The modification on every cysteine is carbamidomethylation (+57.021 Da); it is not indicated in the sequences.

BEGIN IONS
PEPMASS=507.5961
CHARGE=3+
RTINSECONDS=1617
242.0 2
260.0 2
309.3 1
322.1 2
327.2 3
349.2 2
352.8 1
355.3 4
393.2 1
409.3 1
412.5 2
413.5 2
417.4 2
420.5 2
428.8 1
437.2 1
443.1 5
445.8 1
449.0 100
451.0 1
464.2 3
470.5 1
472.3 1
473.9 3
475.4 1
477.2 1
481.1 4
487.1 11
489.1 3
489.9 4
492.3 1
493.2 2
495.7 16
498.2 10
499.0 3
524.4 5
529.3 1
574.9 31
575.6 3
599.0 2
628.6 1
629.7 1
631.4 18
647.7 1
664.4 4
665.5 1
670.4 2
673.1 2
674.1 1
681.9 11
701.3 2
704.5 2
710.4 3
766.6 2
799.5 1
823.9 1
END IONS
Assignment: TGTITTIESAHSFR
Posterior probability: 99%
Modifications: none | Precursor mass error: +2.2 ppm | Share of listed intensity explained: 58% | Backbone bonds with an ion: 6 of 13 | Order taken from the database: T6-I7, E8-R14
Assigned peaks: 417.4 -> y_7^2, 524.4 -> y_9^2, 574.9 -> y_10^2, 631.4 -> y_11^2, 681.9 -> y_12^2, 710.4 -> y_13^2, 449.0 -> y_12-H2O^3, 242.0 -> b_3-H2O

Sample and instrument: Recorded for this sample: organism: Thraustochytrium sp; strain: ATCC 26185; material: cells; treatment: NaCl 0 g/L. Digested with trypsin. The method of fragmentation was CID. Fragments were measured at unit resolution, so match them within 0.5 m/z.